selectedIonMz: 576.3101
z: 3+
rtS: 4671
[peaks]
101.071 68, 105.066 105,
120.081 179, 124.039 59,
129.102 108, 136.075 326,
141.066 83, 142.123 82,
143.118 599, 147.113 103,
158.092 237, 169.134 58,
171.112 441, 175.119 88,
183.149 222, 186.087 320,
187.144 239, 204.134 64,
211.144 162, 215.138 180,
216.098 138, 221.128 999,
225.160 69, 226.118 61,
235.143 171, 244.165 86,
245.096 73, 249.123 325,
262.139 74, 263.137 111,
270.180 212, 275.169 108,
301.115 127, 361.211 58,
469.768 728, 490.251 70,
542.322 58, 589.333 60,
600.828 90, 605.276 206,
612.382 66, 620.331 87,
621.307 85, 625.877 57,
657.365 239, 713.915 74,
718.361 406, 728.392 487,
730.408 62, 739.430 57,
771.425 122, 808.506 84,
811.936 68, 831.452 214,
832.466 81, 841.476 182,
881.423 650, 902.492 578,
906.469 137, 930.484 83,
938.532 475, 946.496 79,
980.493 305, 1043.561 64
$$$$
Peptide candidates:
#1 NADILVAAVGRPEM[Oxidation]VR, probability 90%
Precursor error: -6.4 ppm | Share of listed intensity explained: 15% | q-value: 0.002 | Observed mass: 1725.908 Da | Residues whose order the peaks leave open: N1-A2, V6-P12, E13-V15
Fragment matches: 158.09 = a2 | 175.12 = y1 | 186.09 = b2 | 301.12 = b3 | 589.33 = b12^2+ | 600.83 = y11^2+ | 657.37 = y12^2+ | 713.92 = y13^2+ | 718.36 = b14-H2O^2+ | 739.43 = y14-CH4SO^2+ | 771.43 = y14^2+

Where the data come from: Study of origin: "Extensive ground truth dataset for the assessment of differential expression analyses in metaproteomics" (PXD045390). Enzyme: trypsin. Acquired on Orbitrap Exploris 480 with HCD.